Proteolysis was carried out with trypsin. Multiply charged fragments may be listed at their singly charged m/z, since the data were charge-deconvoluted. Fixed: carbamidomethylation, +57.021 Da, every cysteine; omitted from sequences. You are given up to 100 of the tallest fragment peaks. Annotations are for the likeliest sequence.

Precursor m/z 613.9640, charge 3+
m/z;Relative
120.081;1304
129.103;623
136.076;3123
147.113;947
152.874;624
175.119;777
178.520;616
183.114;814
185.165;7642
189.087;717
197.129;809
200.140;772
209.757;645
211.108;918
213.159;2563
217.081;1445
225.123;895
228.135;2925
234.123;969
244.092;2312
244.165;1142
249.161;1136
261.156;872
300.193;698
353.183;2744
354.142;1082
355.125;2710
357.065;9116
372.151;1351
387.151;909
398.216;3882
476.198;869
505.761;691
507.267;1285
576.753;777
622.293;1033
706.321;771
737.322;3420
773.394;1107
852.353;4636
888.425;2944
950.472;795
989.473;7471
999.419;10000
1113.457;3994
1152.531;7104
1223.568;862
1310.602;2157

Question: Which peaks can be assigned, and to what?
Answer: 120.081 is immonium F | 129.103 is y1-H2O | 136.076 is immonium Y | 147.113 is y1 | 185.165 is a2 | 189.087 is internal-TS | 213.159 is b2 | 217.081 is internal-SE | 261.156 is y2 | 300.193 is b3 | 398.216 is y3 | 706.321 is y12(2+) | 773.394 is y6 | 888.425 is y7 | 989.473 is y8 | 1152.531 is y9 | 1223.568 is y10 | 1310.602 is y11

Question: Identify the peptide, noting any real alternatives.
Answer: IVSETSAYTDDFIHNK
Reliability: 0.99
Alternative assignments: none close

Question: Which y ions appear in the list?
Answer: y1, y2, y3, y6, y7, y8, y9, y10, y11 and y12.

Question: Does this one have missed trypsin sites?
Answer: There are none.